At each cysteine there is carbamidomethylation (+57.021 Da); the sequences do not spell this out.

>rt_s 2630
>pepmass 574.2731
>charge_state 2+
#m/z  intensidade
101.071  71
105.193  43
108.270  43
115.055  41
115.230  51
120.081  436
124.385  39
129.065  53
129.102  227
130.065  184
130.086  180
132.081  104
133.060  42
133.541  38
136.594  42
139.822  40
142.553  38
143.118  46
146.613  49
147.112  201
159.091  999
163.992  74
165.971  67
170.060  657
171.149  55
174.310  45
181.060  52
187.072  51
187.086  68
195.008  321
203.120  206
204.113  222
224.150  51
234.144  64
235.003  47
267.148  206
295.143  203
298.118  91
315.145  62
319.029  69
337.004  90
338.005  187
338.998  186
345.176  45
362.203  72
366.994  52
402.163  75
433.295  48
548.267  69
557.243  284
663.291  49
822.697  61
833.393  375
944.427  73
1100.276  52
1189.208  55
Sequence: WQGLDADQSK
Reliability: confident
Theoretical neutral mass: 1146.5306 Da
Precursor error: +1.0 ppm
Share of listed intensity explained: 36%
Backbone bonds with an ion: 6 of 9
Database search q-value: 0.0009
Organism: Brugia malayi
Measured neutral mass: 1146.532 Da
Peak labels: 101.07 imm. Q | 129.10 y1-H2O | 130.09 y1-NH3 | 147.11 y1 | 159.09 imm. W | 234.14 y2 | 298.12 b2-NH3 | 315.15 b2 | 345.18 y3-NH3 | 362.20 y3 | 402.16 internal-ADQS | 548.27 y5 | 663.29 y6 | 833.39 y8 | 944.43 y9-NH3

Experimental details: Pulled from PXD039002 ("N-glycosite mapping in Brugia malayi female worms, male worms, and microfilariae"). The sample was taken from Brugia malayi. Conditions of this sample: material: whole worms; time: adult female; treatment: PNGase F deglycosylation in 18O water; extract: total tryptic peptides (no enrichment). Protease used: trypsin. Acquired on Q Exactive with HCD.